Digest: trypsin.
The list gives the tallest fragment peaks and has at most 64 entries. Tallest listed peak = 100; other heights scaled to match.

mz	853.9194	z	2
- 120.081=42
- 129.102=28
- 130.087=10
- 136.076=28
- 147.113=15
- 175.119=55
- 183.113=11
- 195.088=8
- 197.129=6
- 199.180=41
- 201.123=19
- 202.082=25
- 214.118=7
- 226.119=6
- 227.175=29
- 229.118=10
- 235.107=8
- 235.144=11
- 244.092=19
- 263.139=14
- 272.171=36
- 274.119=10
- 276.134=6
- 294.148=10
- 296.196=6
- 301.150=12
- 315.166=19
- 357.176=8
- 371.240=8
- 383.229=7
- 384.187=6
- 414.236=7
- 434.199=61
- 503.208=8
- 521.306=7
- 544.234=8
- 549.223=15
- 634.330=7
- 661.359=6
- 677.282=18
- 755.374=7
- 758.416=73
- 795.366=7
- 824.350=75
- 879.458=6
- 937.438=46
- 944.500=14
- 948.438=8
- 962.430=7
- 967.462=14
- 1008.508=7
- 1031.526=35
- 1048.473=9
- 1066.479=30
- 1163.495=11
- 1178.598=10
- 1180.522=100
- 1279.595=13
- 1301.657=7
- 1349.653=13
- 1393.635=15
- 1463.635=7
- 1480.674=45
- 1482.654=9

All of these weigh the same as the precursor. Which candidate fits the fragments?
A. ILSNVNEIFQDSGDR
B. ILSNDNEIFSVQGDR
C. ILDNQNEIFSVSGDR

(A)

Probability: 99%
Peak annotations:
120.081  Imm-F
175.119  y1
183.113  internal LS-H2O
199.180  a2
201.123  internal LS
202.082  internal SN
214.118  internal NV
227.175  b2
244.092  internal NE
276.134  internal FQ
296.196  b3-H2O
301.150  internal SNV
315.166  internal LSN
357.176  internal NEI
414.236  internal LSNV
434.199  y4
549.223  y5
677.282  y6
824.350  y7
937.438  y8
1048.473  y9-H2O
1066.479  y9
1163.495  y10-NH3
1180.522  y10
1279.595  y11
1393.635  y12
1463.635  y13-NH3
1480.674  y13